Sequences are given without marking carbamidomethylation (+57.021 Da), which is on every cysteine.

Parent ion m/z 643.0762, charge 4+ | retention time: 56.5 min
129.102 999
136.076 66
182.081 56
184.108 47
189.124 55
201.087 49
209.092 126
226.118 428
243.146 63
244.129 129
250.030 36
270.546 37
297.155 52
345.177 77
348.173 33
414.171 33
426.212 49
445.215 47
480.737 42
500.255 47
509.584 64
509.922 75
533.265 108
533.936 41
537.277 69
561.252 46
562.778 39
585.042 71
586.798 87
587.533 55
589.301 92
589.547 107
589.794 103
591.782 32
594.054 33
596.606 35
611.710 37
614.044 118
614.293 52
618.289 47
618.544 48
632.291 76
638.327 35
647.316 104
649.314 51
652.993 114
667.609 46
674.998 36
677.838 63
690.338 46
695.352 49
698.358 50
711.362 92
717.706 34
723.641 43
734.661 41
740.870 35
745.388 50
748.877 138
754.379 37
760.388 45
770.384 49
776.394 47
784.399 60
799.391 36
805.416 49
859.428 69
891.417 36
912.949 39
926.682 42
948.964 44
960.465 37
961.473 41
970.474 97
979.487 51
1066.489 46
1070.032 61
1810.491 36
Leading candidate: DKTSEAKEALTGTGHAINDQANKIG (confidence 99%)
Modifications: none
Calculated monoisotopic mass: 2568.2780 Da
Precursor error: -0.9 ppm
Backbone bonds with an ion: 17 of 24
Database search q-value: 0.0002
Precursor neutral mass: 2568.276 Da
Residues the ladder does not order: D1-K2, S4-E5, G12-G14, Q20-A21, N22-K23, I24-G25
Annotated peaks: 189.124 y(2)+; 745.388 y(7)+; 859.428 y(8)+; 698.358 y(14)++; 748.877 y(15)++; 805.416 y(16)++; 244.129 b(2)+; 345.177 b(3)+; 561.252 b(5)+; 632.291 b(6)+; 760.388 b(7)+; 445.215 b(8)++; 960.465 b(9)+; 480.737 b(9)++; 537.277 b(10)++; 695.352 b(14)++; 509.584 b(15)+++; 799.391 b(16)++; 533.265 b(16)+++; 912.949 b(18)++; 970.474 b(19)++; 647.316 b(19)+++; 1070.032 b(21)++; 226.118 b(2)-H2O+; 961.473 b(19)-H2O++; 509.922 b(15)+++ 13C

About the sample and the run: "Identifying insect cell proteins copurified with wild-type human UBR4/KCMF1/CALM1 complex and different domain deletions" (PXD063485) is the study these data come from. The biological material was derived from Trichoplusia ni. Experimental condition: strain: High Five cells; material: purified recombinant human UBR4/KCMF1/CALM1 complex with copurified insect proteins; extract: HisTrap affinity and size-exclusion purification. Cleavage enzyme: Asp-N. Spectra were acquired by HCD fragmentation; the instrument was Orbitrap Exploris 480.